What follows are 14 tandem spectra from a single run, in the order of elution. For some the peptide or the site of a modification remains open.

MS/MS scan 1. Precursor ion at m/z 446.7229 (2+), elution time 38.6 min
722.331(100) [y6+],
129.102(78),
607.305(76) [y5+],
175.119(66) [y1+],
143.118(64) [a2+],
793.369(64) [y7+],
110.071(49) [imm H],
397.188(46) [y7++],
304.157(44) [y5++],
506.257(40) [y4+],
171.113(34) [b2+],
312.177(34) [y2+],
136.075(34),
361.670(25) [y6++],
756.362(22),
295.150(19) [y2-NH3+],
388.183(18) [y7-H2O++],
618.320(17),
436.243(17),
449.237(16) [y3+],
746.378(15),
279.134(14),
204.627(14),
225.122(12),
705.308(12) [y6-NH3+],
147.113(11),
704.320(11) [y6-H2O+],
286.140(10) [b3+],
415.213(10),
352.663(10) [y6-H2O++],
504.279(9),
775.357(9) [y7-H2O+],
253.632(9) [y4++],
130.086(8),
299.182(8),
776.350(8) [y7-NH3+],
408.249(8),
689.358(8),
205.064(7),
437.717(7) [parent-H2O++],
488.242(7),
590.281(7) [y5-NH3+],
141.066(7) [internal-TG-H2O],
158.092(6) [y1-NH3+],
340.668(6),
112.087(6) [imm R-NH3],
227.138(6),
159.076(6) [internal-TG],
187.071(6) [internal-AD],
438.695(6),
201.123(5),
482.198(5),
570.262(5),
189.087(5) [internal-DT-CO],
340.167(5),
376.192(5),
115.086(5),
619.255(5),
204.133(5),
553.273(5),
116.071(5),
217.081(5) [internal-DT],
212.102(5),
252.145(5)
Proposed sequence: VADTGHHR, 0.99
Mods: none
Elemental formula: C36H57N15O12
Bond coverage: 7 of 7
Measured neutral mass: 891.431 Da

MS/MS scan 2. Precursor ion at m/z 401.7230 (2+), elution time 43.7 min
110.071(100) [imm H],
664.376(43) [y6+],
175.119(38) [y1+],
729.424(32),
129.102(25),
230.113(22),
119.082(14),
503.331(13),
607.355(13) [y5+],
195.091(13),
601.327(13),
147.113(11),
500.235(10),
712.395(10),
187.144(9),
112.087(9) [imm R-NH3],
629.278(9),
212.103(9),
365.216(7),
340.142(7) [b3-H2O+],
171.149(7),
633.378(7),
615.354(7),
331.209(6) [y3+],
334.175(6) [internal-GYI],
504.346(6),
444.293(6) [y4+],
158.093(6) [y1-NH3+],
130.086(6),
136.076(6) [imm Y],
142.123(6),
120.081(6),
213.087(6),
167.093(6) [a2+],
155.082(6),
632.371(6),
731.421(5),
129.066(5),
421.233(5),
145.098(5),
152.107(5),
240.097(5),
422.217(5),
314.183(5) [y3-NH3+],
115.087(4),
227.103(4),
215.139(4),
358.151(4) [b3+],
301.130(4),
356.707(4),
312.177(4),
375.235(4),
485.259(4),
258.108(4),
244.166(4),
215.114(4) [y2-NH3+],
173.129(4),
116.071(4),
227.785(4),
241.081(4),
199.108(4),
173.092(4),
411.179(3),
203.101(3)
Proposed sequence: HGYIVGR as its M+1 isotope, 0.98
Mods: none
Elemental formula: C36H56N12O9
Bond coverage: 5 of 6
Measured neutral mass: 801.431 Da (M+1 peak)

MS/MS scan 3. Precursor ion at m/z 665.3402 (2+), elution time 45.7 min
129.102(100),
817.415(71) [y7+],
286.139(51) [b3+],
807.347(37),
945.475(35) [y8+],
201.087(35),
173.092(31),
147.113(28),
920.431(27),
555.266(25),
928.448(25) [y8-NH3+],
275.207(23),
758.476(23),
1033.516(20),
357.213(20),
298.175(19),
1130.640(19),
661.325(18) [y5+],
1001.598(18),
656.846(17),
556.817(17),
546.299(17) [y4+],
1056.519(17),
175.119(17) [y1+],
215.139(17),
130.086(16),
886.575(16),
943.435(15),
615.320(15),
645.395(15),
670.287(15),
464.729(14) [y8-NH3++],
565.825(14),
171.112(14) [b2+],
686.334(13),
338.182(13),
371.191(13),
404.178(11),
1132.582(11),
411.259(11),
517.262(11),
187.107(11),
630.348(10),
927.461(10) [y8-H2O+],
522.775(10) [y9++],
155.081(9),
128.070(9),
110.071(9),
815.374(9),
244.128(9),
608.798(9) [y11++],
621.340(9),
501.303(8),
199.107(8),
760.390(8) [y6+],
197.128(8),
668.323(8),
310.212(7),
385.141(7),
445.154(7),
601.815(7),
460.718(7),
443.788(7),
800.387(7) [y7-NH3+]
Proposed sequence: LGDVQGVN(+0.98)NKER, 0.95
Mods: deamidation on N8
Elemental formula: C54H92N18O21
Bond coverage: 9 of 11
Measured neutral mass: 1328.666 Da

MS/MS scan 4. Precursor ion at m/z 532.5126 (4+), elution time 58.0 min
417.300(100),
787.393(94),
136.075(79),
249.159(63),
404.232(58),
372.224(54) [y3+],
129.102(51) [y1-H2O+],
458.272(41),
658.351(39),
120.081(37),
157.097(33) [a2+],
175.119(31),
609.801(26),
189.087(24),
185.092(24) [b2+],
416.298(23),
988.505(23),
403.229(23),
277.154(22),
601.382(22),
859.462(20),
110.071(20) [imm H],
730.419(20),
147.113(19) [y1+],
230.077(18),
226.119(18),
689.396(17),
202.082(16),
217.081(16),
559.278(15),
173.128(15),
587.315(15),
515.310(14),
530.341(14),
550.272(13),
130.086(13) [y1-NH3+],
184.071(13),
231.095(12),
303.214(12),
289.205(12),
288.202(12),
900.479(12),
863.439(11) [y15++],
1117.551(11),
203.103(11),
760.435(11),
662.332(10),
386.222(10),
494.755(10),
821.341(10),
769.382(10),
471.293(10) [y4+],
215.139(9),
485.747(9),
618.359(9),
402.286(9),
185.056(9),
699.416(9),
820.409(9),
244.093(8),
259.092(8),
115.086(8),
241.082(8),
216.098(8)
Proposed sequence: SPSESAEETHTLEEKVPQK as its M+1 isotope, 0.90
Mods: none
Elemental formula: C89H144N24O36
Bond coverage: 5 of 18
Measured neutral mass: 2126.021 Da (M+1 peak)

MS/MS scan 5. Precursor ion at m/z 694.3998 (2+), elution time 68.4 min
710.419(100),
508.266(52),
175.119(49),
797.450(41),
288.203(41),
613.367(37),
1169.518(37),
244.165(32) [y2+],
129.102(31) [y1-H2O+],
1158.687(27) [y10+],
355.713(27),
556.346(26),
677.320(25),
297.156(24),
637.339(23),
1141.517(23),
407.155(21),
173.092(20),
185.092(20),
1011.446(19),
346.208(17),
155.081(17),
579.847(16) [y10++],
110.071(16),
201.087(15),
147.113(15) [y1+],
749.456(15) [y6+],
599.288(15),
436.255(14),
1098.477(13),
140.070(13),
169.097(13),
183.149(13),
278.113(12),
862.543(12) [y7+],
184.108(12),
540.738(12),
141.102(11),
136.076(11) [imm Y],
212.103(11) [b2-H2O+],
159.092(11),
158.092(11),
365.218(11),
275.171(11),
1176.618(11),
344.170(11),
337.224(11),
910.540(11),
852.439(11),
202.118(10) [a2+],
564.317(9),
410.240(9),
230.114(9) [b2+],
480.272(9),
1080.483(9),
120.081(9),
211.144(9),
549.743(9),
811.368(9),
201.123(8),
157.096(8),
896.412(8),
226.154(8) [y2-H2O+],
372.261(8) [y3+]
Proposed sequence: QTPAQLYTLKPK, 0.99
Mods: none
Elemental formula: C64H106N16O18
Bond coverage: 6 of 11
Measured neutral mass: 1386.785 Da

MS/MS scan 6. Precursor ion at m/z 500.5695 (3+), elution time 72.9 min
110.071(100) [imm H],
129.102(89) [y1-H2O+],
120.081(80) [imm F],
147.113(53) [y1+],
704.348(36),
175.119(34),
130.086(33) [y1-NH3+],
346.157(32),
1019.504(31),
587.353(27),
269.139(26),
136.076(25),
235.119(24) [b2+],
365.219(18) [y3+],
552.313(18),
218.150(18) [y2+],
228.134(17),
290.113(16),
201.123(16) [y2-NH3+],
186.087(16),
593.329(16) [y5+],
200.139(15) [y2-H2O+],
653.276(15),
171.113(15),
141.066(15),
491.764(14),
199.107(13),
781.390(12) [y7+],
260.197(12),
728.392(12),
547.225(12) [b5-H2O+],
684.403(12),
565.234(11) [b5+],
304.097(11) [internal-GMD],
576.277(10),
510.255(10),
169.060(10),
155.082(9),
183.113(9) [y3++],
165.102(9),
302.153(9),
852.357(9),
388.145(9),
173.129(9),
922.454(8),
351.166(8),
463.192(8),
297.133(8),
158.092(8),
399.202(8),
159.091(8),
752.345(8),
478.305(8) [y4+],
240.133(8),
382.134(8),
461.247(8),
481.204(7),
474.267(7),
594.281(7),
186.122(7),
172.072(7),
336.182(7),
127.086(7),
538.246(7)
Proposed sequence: HPESNT(-18.01)AGMDIFAK, 0.70; else HPE(-18.01)SNTAGMDIFAK, 0.10; else HPES(-18.01)NTAGMDIFAK, 0.05
Too few site-determining ions to place the modification firmly.
Measured neutral mass: 1498.687 Da

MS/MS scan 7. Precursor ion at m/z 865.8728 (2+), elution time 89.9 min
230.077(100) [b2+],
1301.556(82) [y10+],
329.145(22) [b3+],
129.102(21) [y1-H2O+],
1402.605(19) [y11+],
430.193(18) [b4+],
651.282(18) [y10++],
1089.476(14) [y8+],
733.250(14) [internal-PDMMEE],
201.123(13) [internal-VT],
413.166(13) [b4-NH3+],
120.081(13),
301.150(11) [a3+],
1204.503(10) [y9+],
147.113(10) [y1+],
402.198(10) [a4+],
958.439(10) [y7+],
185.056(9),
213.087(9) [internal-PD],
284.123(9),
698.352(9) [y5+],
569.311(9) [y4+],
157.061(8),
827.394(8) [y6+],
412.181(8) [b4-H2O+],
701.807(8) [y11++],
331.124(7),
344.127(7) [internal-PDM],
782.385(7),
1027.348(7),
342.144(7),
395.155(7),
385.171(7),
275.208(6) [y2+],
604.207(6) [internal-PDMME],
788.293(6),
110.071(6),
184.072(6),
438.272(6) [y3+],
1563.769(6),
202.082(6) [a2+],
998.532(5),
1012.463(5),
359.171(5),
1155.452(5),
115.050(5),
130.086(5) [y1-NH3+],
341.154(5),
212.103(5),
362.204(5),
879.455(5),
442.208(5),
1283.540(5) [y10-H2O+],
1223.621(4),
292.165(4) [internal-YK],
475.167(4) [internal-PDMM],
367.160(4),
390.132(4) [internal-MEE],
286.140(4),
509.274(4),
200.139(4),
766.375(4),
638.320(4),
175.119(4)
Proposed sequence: NN(+0.98)VTPDMMEEMYKK, 0.85; else N(+0.98)NVTPDMMEEMYKK, 0.15
Too few site-determining ions to place the modification firmly.
Mods: deamidation on N2
Elemental formula: C72H115N17O26S3
Bond coverage: 12 of 13
Measured neutral mass: 1729.731 Da

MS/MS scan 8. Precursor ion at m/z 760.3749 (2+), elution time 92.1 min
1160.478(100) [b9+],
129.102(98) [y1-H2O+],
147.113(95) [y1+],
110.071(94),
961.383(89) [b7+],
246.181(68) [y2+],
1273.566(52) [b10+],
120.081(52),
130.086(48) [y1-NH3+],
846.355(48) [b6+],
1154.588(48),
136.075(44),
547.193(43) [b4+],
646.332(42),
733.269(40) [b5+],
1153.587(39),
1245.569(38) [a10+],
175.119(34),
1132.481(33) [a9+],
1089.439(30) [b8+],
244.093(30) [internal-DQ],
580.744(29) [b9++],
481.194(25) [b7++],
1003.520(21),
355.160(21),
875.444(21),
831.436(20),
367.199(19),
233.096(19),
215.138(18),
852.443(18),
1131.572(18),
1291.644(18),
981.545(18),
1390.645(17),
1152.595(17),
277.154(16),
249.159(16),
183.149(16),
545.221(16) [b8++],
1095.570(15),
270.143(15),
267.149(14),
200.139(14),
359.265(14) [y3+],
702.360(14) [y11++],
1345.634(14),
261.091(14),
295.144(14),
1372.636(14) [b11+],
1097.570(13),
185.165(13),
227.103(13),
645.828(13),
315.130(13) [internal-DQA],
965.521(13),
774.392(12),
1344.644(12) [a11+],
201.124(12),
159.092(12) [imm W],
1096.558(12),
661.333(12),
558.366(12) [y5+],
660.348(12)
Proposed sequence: DRC(+57.02)DWIDQAIVK as its M+1 isotope, 0.99
Mods: carbamidomethylation on C3
Elemental formula: C65H103N19O21S
Bond coverage: 9 of 11
Measured neutral mass: 1518.735 Da (M+1 peak)

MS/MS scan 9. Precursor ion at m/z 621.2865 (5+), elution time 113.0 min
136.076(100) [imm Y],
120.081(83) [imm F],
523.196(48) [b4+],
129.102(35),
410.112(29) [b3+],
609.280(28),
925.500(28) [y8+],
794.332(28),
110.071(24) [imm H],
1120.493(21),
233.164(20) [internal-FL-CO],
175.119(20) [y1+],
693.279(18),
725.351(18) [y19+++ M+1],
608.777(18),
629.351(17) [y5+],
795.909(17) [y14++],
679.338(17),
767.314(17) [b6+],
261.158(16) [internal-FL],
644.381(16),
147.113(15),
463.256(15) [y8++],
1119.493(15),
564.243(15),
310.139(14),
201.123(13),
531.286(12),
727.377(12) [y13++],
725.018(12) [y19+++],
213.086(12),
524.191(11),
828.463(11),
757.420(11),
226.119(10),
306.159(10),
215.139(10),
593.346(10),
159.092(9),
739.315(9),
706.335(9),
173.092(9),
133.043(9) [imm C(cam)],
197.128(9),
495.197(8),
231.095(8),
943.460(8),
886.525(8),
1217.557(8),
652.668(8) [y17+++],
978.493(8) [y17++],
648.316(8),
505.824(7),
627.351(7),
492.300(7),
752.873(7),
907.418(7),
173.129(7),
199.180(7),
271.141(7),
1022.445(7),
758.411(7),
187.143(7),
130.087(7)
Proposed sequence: C(+39.99)HELPFYGC(+57.02)AFFHGEVDKPAQGFLHR, 0.40
Measured neutral mass: 3101.396 Da

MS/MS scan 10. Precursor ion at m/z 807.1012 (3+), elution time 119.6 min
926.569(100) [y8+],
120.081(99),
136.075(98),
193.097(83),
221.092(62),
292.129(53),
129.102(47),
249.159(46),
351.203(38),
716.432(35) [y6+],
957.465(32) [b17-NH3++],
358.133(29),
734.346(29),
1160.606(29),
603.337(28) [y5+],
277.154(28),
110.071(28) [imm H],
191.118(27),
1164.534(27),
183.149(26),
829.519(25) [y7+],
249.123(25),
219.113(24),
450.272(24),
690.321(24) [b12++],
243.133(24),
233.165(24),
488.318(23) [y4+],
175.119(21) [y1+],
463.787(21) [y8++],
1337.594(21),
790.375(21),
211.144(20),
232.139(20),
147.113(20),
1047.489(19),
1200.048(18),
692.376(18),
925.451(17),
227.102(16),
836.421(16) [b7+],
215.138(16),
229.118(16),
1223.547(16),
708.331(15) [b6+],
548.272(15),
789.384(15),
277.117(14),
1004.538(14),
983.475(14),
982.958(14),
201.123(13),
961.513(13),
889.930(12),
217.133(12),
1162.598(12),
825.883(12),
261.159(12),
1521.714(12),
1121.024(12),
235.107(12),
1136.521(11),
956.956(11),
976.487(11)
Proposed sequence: AEQEHLKIEEGDLPLIDSLIR as its M+1 isotope, 0.90
Mods: none
Elemental formula: C106H176N28O36
Bond coverage: 9 of 20
Measured neutral mass: 2418.282 Da (M+1 peak)

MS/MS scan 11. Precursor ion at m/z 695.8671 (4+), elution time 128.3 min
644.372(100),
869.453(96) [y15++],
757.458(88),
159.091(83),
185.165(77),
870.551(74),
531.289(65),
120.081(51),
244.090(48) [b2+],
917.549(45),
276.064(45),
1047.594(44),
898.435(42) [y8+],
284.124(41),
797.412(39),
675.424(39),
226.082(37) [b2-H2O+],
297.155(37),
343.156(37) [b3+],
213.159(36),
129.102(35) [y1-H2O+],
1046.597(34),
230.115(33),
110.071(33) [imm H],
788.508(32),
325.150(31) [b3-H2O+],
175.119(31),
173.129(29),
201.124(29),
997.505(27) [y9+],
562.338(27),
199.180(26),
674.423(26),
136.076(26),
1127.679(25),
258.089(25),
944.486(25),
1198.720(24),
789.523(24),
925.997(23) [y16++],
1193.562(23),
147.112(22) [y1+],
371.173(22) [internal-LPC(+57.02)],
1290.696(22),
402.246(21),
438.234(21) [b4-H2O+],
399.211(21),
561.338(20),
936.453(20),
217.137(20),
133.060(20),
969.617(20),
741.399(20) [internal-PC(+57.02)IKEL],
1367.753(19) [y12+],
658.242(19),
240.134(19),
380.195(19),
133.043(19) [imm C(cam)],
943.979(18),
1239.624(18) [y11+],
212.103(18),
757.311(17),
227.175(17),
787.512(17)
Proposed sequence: ENVIMTQILPC(+57.02)IKELVSDANQHVK as its M+1 isotope, 0.90
Mods: carbamidomethylation on C11
Elemental formula: C120H203N33O38S2
Bond coverage: 9 of 23
Measured neutral mass: 2779.439 Da (M+1 peak)

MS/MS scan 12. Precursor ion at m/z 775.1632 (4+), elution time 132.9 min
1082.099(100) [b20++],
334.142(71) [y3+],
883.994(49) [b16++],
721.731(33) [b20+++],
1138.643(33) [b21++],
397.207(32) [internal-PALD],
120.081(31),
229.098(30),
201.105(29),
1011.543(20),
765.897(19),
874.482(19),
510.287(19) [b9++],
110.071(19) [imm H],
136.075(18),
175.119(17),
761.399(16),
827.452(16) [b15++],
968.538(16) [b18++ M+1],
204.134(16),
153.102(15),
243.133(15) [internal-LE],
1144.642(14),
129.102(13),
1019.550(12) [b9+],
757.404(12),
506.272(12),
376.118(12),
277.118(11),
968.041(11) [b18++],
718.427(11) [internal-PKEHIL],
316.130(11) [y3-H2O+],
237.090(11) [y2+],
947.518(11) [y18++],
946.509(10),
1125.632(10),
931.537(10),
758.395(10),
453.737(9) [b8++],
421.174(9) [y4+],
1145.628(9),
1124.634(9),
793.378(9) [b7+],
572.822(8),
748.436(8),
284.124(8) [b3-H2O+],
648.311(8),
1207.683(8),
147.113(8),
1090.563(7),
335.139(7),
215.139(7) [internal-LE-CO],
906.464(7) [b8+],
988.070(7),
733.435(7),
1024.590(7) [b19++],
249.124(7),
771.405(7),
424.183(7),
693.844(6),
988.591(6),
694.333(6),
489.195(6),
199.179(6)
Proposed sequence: DSVPKEHILPSLSHLLPALDLLEASSPMS as its M+1 isotope, 0.90
Mods: none
Elemental formula: C138H226N34O44S
Bond coverage: 13 of 28
Measured neutral mass: 3096.624 Da (M+1 peak)

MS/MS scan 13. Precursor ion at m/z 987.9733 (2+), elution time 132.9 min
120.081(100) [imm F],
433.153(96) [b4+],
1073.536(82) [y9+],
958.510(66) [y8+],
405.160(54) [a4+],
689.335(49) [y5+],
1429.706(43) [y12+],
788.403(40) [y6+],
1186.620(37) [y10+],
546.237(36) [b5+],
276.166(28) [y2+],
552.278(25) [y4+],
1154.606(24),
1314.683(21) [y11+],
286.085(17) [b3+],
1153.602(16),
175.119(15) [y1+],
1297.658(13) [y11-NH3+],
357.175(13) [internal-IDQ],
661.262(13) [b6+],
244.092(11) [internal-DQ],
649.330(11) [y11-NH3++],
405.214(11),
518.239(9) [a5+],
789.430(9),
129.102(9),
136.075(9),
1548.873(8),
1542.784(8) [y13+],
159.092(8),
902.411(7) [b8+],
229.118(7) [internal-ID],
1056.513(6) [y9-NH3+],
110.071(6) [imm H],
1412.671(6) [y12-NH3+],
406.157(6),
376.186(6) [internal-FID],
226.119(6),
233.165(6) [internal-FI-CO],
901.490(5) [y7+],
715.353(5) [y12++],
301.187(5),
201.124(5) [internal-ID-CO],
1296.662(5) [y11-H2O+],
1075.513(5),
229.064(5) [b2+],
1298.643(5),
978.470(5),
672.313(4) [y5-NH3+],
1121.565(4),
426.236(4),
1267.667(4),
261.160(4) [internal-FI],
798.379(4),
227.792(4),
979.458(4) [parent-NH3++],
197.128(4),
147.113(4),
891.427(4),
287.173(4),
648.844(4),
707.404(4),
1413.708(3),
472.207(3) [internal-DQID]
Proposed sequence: MN(-17.03)GFIDQIDGIVHFETR, 0.75
Measured neutral mass: 1973.932 Da

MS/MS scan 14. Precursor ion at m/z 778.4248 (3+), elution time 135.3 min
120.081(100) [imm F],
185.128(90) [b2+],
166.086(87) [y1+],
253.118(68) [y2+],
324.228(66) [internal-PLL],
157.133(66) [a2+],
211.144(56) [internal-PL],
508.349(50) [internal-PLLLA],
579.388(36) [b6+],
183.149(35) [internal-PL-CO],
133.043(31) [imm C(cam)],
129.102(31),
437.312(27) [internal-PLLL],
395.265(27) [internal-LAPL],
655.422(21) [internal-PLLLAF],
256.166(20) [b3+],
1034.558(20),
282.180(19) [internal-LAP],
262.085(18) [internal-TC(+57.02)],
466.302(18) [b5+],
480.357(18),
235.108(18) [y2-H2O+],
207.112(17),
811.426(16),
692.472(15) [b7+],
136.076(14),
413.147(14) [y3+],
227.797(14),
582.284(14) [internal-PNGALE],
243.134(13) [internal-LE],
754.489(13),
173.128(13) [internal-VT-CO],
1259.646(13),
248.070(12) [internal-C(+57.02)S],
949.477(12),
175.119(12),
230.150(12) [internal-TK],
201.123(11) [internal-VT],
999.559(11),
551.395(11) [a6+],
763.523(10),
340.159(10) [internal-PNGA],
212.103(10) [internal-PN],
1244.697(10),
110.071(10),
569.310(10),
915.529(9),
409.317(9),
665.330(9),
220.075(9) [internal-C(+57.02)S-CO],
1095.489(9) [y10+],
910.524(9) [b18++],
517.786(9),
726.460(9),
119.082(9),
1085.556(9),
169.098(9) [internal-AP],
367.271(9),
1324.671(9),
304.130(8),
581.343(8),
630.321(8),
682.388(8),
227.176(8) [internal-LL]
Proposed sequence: ALAPLLLAFVTKPNGALETC(+57.02)SF, 0.99
Mods: carbamidomethylation on C20
Elemental formula: C108H173N25O30S
Bond coverage: 10 of 21
Measured neutral mass: 2332.253 Da

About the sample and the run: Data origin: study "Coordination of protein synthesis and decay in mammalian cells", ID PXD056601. Sample organism: Mus musculus. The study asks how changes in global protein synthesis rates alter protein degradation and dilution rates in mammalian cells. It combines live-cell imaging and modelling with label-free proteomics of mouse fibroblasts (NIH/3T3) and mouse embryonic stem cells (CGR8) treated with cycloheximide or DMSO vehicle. Proteins were digested with trypsin. Measured on Orbitrap Exploris 480 (HCD).